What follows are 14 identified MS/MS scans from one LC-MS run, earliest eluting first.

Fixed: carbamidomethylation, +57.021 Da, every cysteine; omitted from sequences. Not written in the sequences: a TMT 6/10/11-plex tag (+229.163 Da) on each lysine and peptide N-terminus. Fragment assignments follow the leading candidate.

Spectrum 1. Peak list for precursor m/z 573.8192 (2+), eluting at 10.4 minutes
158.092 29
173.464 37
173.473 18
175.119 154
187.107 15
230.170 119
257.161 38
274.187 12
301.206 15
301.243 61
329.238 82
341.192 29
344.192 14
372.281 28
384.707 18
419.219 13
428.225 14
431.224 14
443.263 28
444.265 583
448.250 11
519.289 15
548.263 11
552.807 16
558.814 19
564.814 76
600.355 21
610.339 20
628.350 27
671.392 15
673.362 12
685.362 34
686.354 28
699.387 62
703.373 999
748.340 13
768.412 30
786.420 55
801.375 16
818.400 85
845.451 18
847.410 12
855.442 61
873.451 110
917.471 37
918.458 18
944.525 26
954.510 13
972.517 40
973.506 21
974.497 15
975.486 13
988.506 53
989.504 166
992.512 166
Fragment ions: 175.119 y1 +R, 274.187 y2 +V, 448.250 y4 +SS, 519.289 y5 +A, 703.373 y7 +PS, 818.400 y8 +D, 329.238 b1 +V, 444.265 b2 +D, 628.350 b4 +PS, 699.387 b5 +A, 786.420 b6 +S, 873.451 b7 +S, 972.517 b8 +V, 158.092 y1-NH3, 257.161 y2-NH3, 344.192 y3-NH3, 431.224 y4-NH3, 685.362 y7-H2O, 801.375 y8-NH3, 610.339 b4-H2O, 768.412 b6-H2O, 855.442 b7-H2O, 954.510 b8-H2O, 301.243 a1, 671.392 a5, 845.451 a7, 944.525 a8, 564.814 precursor-H2O²⁺, 187.107 SV internal, 230.170 intact tag
Hits:
* VDPSASSVR (confidence 99%)
Molecular formula: C45[13C]4H84N13[15N]O17; Backbone bonds with an ion: 7 of 8
Further peaks fit a co-eluting peptide: AVAEMNQR [z=2] - 548.263 y4, 600.355 b4, 748.340 y6, 847.410 y7

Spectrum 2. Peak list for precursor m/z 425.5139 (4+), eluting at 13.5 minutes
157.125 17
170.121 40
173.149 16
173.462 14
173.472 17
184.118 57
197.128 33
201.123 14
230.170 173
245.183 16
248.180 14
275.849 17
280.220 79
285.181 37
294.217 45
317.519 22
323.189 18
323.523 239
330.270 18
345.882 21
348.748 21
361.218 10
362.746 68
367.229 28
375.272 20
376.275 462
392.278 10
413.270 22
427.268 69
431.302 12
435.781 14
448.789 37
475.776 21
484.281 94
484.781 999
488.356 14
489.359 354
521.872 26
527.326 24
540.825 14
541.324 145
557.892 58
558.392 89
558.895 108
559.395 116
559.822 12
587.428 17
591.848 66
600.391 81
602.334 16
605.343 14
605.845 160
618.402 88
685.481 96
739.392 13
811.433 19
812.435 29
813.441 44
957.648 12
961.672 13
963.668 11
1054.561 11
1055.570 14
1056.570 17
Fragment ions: 376.275 y1 +K, 489.359 y2 +L, 245.183 y2²⁺, 618.402 y3 +E, 367.229 b1 +H, 184.118 b1²⁺, 362.746 b2²⁺ +K, 427.268 b3²⁺ +E, 285.181 b3³⁺, 484.781 b4²⁺ +D, 323.523 b4³⁺, 541.324 b5²⁺ +L, 361.218 b5³⁺, 605.845 b6²⁺ +E, 600.391 y3-H2O, 475.776 b4-H2O²⁺, 602.334 KED internal, 230.170 intact tag
Hits:
* HKEDLELK (confidence 99%)
Molecular formula: C68[13C]12H134N15[15N]3O21; Backbone bonds with an ion: 7 of 7

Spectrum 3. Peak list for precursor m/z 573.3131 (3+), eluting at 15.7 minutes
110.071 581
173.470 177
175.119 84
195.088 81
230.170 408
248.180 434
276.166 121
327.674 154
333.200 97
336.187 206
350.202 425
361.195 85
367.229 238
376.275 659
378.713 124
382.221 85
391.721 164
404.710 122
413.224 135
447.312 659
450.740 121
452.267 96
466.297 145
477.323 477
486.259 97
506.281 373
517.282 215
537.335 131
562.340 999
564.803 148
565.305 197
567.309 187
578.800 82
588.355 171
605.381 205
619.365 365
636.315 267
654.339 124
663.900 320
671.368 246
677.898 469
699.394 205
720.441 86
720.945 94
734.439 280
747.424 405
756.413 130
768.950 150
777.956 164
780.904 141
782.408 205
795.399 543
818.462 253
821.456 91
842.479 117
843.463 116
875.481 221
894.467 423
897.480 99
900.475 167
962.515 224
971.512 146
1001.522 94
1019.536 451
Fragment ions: 376.275 y1 +K, 447.312 y2 +A, 562.340 y3 +D, 699.394 y4 +H, 350.202 y4²⁺, 756.413 y5 +G, 378.713 y5²⁺, 900.475 y7 +GS, 450.740 y7²⁺, 971.512 y8 +A, 486.259 y8²⁺, 506.281 b2 +FE, 619.365 b3 +I, 747.424 b4 +Q, 818.462 b5 +A, 875.481 b6 +G, 962.515 b7 +S, 1019.536 b8 +G, 578.800 b9²⁺ +H, 636.315 b10²⁺ +D, 413.224 y6-H2O²⁺, 1001.522 b8-H2O, 567.309 precursor-H2O³⁺, 195.088 GH internal, 110.071 imm H, 230.170 intact tag
Hits:
* FEIQAGSGHDAK (confidence 99%)
Molecular formula: C70[13C]8H122N18[15N]2O23; Backbone bonds with an ion: 10 of 11

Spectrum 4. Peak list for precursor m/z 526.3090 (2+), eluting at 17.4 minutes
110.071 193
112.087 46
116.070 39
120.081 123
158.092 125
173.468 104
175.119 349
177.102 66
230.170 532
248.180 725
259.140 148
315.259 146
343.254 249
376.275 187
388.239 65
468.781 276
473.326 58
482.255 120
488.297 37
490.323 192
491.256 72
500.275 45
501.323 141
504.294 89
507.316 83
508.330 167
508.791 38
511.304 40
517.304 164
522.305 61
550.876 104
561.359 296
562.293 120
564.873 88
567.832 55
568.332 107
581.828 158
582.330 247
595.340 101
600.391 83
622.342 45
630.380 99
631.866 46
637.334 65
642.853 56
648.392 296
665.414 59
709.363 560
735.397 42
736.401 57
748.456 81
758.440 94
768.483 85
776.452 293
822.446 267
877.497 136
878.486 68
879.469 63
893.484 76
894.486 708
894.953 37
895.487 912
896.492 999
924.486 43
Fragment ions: 175.119 y1 +R, 491.256 y4 +SQT, 562.293 y5 +A, 709.363 y6 +F, 343.254 b1 +I, 490.323 b2 +F, 561.359 b3 +A, 648.392 b4 +S, 776.452 b5 +Q, 877.497 b6 +T, 158.092 y1-NH3, 259.140 y2-NH3, 630.380 b4-H2O, 758.440 b5-H2O, 315.259 a1, 748.456 a5, 517.304 precursor-H2O²⁺, 112.087 imm R-NH3, 120.081 imm F, 230.170 intact tag
Hits:
* IFASQTR (confidence 85%)
* LFASQTR (confidence 10%)
Molecular formula: C44[13C]4H79N12[15N]O13; Backbone bonds with an ion: 6 of 6

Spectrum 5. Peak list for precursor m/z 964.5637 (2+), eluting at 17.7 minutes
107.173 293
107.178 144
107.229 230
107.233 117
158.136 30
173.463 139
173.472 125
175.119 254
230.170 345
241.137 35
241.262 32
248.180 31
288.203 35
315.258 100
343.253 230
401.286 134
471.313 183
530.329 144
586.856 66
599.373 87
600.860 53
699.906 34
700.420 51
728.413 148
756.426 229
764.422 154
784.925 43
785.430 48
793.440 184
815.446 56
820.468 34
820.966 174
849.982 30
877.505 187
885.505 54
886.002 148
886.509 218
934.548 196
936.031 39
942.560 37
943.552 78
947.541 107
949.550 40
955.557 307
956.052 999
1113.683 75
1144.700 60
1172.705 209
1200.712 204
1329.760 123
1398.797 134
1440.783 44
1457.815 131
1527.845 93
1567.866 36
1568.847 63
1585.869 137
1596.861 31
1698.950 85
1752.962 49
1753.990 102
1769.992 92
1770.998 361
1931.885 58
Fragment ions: 175.119 y1 +R, 288.203 y2 +L, 401.286 y3 +I, 530.329 y4 +E, 756.426 y6 +PE, 1113.683 y7 +K, 1200.712 y8 +S, 600.860 y8²⁺, 1329.760 y9 +E, 1457.815 y10 +Q, 1585.869 y11 +Q, 793.440 y11²⁺, 343.253 b1 +L, 471.313 b2 +Q, 599.373 b3 +Q, 728.413 b4 +E, 815.446 b5 +S, 1172.705 b6 +K, 586.856 b6²⁺, 1398.797 b8 +PE, 699.906 b8²⁺, 1527.845 b9 +E, 764.422 b9²⁺, 820.966 b10²⁺ +I, 877.505 b11²⁺ +L, 1440.783 y10-NH3, 1567.866 y11-H2O, 1568.847 y11-NH3, 784.925 y11-NH3²⁺, 315.258 a1, 700.420 a4, 955.557 precursor-H2O²⁺, 956.052 precursor-NH3²⁺, 230.170 intact tag, 785.430 y11-NH3²⁺ 13C
Hits:
* LQQESKPEEILR (confidence 99%)
Molecular formula: C79[13C]8H148N20[15N]2O26; Backbone bonds with an ion: 10 of 11

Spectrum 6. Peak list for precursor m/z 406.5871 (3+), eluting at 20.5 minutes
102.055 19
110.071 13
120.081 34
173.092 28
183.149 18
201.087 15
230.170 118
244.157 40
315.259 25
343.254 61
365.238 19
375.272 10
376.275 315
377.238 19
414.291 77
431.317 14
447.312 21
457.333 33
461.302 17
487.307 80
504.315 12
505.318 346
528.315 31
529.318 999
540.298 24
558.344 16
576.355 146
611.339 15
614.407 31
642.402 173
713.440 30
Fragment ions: 376.275 y1 +K, 505.318 y2 +E, 576.355 y3 +A, 343.254 b1 +L, 414.291 b2 +A, 529.318 b3 +D, 642.402 b4 +I, 713.440 b5 +A, 487.307 y2-H2O, 244.157 y2-H2O²⁺, 558.344 y3-H2O, 315.259 a1, 614.407 a4, 173.092 AE-CO internal, 201.087 AE internal, 102.055 imm E, 230.170 intact tag
Hits:
* LADIAEK (confidence 98%)
Molecular formula: C49[13C]8H98N10[15N]2O16; Backbone bonds with an ion: 6 of 6

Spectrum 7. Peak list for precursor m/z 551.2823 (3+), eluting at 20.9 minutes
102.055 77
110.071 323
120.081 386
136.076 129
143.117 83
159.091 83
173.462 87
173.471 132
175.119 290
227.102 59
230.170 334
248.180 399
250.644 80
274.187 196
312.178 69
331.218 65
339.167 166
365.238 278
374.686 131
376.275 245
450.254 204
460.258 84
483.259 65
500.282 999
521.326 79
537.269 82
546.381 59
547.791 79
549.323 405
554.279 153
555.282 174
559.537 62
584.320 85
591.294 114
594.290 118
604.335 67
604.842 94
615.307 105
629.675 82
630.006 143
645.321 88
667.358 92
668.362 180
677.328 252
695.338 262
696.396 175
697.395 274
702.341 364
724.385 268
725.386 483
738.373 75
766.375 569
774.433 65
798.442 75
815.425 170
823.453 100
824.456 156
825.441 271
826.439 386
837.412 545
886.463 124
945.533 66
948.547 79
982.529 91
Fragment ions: 175.119 y1 +R, 274.187 y2 +V, 500.282 y4 +PE, 250.644 y4²⁺, 615.307 y5 +D, 702.341 y6 +S, 815.425 y7 +L, 886.463 y8 +A, 537.269 b2 +FC, 594.290 b3 +G, 695.338 b4 +T, 766.375 b5 +A, 837.412 b6 +A, 483.259 y4-NH3, 677.328 b4-H2O, 102.055 imm E, 120.081 imm F, 230.170 intact tag
Hits:
* FCGTAALSDPEVR (confidence 99%)
Molecular formula: C68[13C]4H115N18[15N]O23S; Backbone bonds with an ion: 10 of 12
Further peaks fit a co-eluting peptide: GYVFEVGINQHR [z=3] - 312.178 y2, 450.254 b2, 549.323 b3, 554.279 y4, 667.358 y5, 696.396 b4, 724.385 y6, 823.453 y7

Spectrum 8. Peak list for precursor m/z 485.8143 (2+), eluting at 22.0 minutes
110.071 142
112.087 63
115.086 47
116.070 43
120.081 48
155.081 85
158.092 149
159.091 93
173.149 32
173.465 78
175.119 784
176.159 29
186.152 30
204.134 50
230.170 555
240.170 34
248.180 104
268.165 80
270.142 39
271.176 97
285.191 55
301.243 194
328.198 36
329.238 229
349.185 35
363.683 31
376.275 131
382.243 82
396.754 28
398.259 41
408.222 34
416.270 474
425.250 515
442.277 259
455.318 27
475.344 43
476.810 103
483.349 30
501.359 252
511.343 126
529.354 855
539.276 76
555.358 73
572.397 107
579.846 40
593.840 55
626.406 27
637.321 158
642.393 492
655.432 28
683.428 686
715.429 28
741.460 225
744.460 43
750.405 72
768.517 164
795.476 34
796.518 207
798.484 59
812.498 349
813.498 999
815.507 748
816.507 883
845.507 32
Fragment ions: 175.119 y1 +R, 442.277 y4 +PGL, 555.358 y5 +I, 642.393 y6 +S, 329.238 b1 +V, 416.270 b2 +S, 529.354 b3 +I, 626.406 b4 +P, 683.428 b5 +G, 796.518 b6 +L, 158.092 y1-NH3, 271.176 y2-NH3, 328.198 y3-NH3, 425.250 y4-NH3, 398.259 b2-H2O, 511.343 b3-H2O, 301.243 a1, 501.359 a3, 655.432 a5, 768.517 a6, 476.810 precursor-H2O²⁺, 155.081 PG internal, 268.165 IPG internal, 112.087 imm R-NH3, 230.170 intact tag
Hits:
* VSIPGLR (confidence 99%)
Molecular formula: C41[13C]4H80N11[15N]O11; Backbone bonds with an ion: 6 of 6

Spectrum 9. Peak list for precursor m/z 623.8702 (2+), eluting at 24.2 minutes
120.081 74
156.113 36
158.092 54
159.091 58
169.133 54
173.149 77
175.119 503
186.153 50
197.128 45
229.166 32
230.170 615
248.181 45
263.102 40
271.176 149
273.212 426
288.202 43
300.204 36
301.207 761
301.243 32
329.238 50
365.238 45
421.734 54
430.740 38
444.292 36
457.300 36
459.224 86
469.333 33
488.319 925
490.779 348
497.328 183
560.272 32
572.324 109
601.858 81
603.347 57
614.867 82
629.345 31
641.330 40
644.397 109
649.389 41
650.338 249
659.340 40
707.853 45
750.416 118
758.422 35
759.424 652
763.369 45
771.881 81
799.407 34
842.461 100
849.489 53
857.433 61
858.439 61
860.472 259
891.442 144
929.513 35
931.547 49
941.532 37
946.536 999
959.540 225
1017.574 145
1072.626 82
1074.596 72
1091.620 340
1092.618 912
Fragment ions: 175.119 y1 +R, 288.202 y2 +I, 488.319 y4 +TV, 603.347 y5 +D, 750.416 y6 +F, 849.489 y7 +V, 946.536 y8 +P, 301.207 b1 +A, 497.328 b3 +PV, 644.397 b4 +F, 759.424 b5 +D, 860.472 b6 +T, 959.540 b7 +V, 1072.626 b8 +I, 158.092 y1-NH3, 271.176 y2-NH3, 929.513 y8-NH3, 842.461 b6-H2O, 941.532 b7-H2O, 273.212 a1, 469.333 a3, 931.547 a7, 614.867 precursor-H2O²⁺, 169.133 PV-CO internal, 197.128 PV internal, 263.102 FD internal, 459.224 PVFD internal, 560.272 PVFDT internal, 659.340 PVFDTV internal, 120.081 imm F, 230.170 intact tag
Hits:
* APVFDTVIR (confidence 99%)
Molecular formula: C55[13C]4H96N13[15N]O15; Backbone bonds with an ion: 8 of 8

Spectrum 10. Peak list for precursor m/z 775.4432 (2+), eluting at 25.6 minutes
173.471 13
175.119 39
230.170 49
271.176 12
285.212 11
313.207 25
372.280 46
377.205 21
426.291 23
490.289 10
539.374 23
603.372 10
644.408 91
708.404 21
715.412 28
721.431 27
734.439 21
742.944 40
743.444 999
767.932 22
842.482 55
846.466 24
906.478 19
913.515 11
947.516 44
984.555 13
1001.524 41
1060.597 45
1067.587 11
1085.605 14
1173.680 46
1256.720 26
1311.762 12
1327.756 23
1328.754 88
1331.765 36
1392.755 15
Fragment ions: 175.119 y1 +R, 644.408 y6, 846.466 y8 +SD, 947.516 y9 +T, 1060.597 y10 +L, 1173.680 y11 +I, 377.205 b1 +M[Oxidation], 490.289 b2 +I, 603.372 b3 +L, 906.478 b6 +TSD, 271.176 y2-NH3, 426.291 b2-CH4SO, 539.374 b3-CH4SO, 842.482 b6-CH4SO, 913.515 b7-CH4SO, 984.555 b8-CH4SO, 1085.605 b9-CH4SO, 1311.762 b11-CH4SO, 743.444 precursor-CH4SO²⁺, 230.170 intact tag
Hits:
* M[Oxidation]ILTSDAATILR (confidence 99%)
Molecular formula: C64[13C]4H121N16[15N]O21S; Backbone bonds with an ion: 6 of 11

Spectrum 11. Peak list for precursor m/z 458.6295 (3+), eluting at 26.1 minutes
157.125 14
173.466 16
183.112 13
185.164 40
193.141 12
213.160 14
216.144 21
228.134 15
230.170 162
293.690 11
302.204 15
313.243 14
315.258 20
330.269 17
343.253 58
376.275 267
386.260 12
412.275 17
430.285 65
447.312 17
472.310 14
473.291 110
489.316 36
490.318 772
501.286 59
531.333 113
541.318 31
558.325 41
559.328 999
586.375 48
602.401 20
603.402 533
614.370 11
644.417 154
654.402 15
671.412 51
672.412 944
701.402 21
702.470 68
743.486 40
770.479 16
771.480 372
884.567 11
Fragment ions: 376.275 y1 +K, 490.318 y2 +N, 603.402 y3 +L, 302.204 y3²⁺, 702.470 y4 +V, 343.253 b1 +L, 430.285 b2 +S, 559.328 b3 +E, 672.412 b4 +I, 771.480 b5 +V, 884.567 b6 +L, 472.310 y2-H2O, 473.291 y2-NH3, 586.375 y3-NH3, 293.690 y3-NH3²⁺, 412.275 b2-H2O, 541.318 b3-H2O, 654.402 b4-H2O, 315.258 a1, 531.333 a3, 644.417 a4, 743.486 a5, 185.164 IV-CO internal, 213.160 IV internal, 228.134 LN internal, 230.170 intact tag
Hits:
* LSEIVLNK (confidence 99%)
Molecular formula: C57[13C]8H114N12[15N]2O17; Backbone bonds with an ion: 7 of 7

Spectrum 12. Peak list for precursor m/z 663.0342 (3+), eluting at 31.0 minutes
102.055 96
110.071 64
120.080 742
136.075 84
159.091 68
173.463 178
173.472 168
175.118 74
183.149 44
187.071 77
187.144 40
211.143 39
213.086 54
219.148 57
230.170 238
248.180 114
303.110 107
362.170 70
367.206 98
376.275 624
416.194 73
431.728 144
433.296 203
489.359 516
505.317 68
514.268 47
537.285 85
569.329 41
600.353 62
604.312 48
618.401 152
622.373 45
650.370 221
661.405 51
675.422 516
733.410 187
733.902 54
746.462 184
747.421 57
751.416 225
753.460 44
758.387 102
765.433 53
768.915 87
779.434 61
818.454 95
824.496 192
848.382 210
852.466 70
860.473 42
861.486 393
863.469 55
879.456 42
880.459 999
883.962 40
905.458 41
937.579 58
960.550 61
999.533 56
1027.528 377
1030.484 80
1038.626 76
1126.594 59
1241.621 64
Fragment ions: 376.275 y1 +K, 489.359 y2 +L, 618.401 y3 +E, 675.422 y4 +G, 746.462 y5 +A, 861.486 y6 +D, 960.550 y7 +V, 537.285 b3 +SYG, 650.370 b4 +L, 751.416 b5 +T, 880.459 b6 +E, 1027.528 b7 +F, 1126.594 b8 +V, 1241.621 b9 +D, 733.410 b5-H2O, 622.373 a4, 852.466 a6, 999.533 a7, 187.071 DA internal, 362.170 FVD internal, 102.055 imm E, 120.080 imm F, 136.075 imm Y, 230.170 intact tag
Hits:
* SYGLTEFVDAGELK (confidence 90%)
Molecular formula: C85[13C]8H145N17[15N]2O28; Backbone bonds with an ion: 11 of 13

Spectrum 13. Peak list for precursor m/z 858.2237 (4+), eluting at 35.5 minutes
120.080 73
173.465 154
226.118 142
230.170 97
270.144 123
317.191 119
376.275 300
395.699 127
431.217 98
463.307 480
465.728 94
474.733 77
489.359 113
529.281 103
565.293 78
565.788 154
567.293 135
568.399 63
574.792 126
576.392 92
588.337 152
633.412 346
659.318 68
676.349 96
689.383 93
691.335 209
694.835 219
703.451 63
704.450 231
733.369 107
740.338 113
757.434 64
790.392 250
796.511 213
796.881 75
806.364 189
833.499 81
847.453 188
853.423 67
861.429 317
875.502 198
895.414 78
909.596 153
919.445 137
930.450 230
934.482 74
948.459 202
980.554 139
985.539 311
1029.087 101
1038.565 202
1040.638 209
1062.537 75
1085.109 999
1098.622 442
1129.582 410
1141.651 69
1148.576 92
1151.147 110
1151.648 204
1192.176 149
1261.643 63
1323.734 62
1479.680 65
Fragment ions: 317.191 y3 +AAR, 691.335 y7, 806.364 y8 +D, 919.445 y9 +L, 1129.582 y11 +PL, 565.293 y11²⁺, 1085.109 y18²⁺, 1141.651 y19²⁺ +I, 1192.176 y20²⁺ +T, 1038.565 y28³⁺, 529.281 b3 +SPD, 676.349 b4 +F, 733.369 b5 +G, 790.392 b6 +G, 861.429 b7 +A, 948.459 b8 +S, 1148.576 b10 +VT, 1029.087 b16²⁺, 1151.147 b18²⁺ +IM, 930.450 b8-H2O, 568.399 PLK internal, 796.511 PLKLD internal, 909.596 PLKLDI internal, 120.080 imm F, 230.170 intact tag, 1151.648 b18²⁺ 13C
Hits:
* SPDFGGASVTIPLKLDIMPLLDSATDAAR (confidence 99%)
Molecular formula: C147[13C]8H255N35[15N]2O47S; Backbone bonds with an ion: 16 of 28

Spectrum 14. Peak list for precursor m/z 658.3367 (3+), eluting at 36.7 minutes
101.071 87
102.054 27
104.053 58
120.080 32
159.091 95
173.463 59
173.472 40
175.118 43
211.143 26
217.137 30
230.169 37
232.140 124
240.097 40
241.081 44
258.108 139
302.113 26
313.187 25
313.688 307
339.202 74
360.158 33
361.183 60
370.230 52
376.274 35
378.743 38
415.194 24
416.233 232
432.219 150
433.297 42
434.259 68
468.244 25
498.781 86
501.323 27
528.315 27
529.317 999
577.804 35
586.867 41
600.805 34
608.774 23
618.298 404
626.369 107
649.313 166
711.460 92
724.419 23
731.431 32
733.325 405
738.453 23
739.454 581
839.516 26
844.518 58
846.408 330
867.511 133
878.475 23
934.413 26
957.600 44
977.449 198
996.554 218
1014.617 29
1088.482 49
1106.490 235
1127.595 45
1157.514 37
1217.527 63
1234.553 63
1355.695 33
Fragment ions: 175.118 y1 +R, 232.140 y2 +G, 361.183 y3 +E, 432.219 y4 +A, 618.298 y5 +W, 733.325 y6 +D, 846.408 y7 +L, 977.449 y8 +M, 1106.490 y9 +E, 1234.553 y10 +Q, 416.233 b2 +AD, 529.317 b3 +L, 626.369 b4 +P, 739.454 b5 +L, 867.511 b6 +Q, 996.554 b7 +E, 1127.595 b8 +M, 1355.695 b10 +LD, 415.194 y4-NH3, 1088.482 y9-H2O, 1217.527 y10-NH3, 608.774 y10-H2O²⁺, 501.323 a3, 711.460 a5, 839.516 a6, 211.143 LP internal, 240.097 QE-H2O internal, 258.108 QE internal, 302.113 DW internal, 339.202 PLQ internal, 360.158 MLD internal, 468.244 PLQE internal, 101.071 imm Q, 102.054 imm E, 104.053 imm M, 159.091 imm W, 230.169 intact tag
Hits:
* ADLPLQEMLDWAEGR (confidence 99%)
Molecular formula: C84[13C]4H138N21[15N]O27S; Backbone bonds with an ion: 13 of 14

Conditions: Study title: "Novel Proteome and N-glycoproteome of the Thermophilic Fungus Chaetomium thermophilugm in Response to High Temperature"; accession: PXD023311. Material from Thermochaetoides thermophila was analysed. Recorded for this sample: strain: CGMCC 3.17990; material: mycelium; medium: CCM medium; time: 3 days growth; temperature: 30, 50 and 55 °C mixed in one TMT set; fraction: 15. Peptides were produced with trypsin as the protease. Acquisition details: instrument Q Exactive Plus, fragmentation HCD.